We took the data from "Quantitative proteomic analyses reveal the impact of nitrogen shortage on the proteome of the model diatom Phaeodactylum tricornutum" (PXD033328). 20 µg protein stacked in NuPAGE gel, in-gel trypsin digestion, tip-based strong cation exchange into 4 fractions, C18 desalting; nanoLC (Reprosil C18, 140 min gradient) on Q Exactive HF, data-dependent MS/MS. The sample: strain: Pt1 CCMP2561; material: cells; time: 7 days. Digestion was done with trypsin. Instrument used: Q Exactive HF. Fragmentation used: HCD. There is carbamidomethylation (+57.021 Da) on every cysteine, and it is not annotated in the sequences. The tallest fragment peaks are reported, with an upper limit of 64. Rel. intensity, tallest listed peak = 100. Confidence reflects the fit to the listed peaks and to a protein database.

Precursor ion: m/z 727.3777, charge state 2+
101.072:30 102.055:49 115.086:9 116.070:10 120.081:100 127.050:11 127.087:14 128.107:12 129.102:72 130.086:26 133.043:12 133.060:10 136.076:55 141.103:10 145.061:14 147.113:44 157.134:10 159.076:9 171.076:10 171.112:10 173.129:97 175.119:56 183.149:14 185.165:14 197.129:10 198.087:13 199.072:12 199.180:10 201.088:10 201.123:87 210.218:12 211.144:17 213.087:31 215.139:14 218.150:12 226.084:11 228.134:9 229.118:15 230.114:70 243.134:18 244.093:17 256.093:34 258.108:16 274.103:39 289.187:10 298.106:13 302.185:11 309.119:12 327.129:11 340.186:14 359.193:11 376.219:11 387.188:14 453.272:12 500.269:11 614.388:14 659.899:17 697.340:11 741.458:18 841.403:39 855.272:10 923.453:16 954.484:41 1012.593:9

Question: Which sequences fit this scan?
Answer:
- GSELLLGSSFSSAAK	firm

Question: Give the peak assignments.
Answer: immonium E = 102.055; immonium F = 120.081; b(2)-H2O = 127.050; y(1)-H2O = 129.102; y(1)-NH3 = 130.086; b(2) = 145.061; y(1) = 147.113; y(2)-NH3 = 201.123; y(2) = 218.150; internal-SAA = 230.114; b(3)-H2O = 256.093; b(3) = 274.103; y(3) = 289.187; y(4)-NH3 = 359.193; y(4) = 376.219; b(4) = 387.188; b(5) = 500.269; y(9) = 841.403; y(10) = 954.484

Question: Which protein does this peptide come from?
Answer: E2F/DP family winged-helix DNA-binding domain-containing protein (E2F1, B7FQI3), residues 146 to 160.

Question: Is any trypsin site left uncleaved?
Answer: Missed cleavages: none.

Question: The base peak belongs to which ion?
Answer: Peak at m/z 120.081, assigned immonium F: the immonium ion of phenylalanine.